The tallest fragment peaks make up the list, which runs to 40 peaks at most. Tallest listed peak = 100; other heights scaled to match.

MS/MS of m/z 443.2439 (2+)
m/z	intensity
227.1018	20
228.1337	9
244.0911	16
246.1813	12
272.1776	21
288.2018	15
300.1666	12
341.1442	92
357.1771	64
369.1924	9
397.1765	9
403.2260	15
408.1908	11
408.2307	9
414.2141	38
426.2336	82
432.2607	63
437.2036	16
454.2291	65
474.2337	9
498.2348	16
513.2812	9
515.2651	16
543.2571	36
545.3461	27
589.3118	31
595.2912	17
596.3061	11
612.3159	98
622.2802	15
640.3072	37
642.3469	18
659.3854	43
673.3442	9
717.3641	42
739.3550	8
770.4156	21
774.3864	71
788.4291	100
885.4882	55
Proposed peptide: PENLWVK
Certainty: confident, 99%
Modifications: none
Monoisotopic mass: 884.4756 Da
Share of listed intensity explained: 65%
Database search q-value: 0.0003
Protein: Acetyl-coenzyme A carboxylase carboxyl transferase subunit beta (accD, B8H660)
Protein positions: 42-48
Observed mass: 884.473 Da
Peptide ends: one end was not made by the enzyme
Peak assignments: 227.1018: b2, 246.1813: y2, 341.1442: b3, 357.1771: internal ENL, 414.2141: internal NLW, 426.2336: a4, 432.2607: y3, 437.2036: b4-NH3, 454.2291: b4, 513.2812: internal NLWV, 543.2571: internal ENLW, 545.3461: y4, 612.3159: a5, 640.3072: b5, 659.3854: y5, 770.4156: y6-H2O, 788.4291: y6

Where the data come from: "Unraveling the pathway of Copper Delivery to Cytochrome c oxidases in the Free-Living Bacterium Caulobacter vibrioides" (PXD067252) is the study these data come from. The sample is from Caulobacter vibrioides NA1000. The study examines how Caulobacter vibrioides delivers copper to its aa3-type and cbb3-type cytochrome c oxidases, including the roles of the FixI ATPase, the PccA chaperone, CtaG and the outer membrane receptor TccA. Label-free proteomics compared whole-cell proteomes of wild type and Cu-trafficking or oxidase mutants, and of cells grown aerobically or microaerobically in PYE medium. Recorded for this sample: strain: NA1000; material: whole cells. Proteins were digested with trypsin. Instrument of acquisition: timsTOF Pro.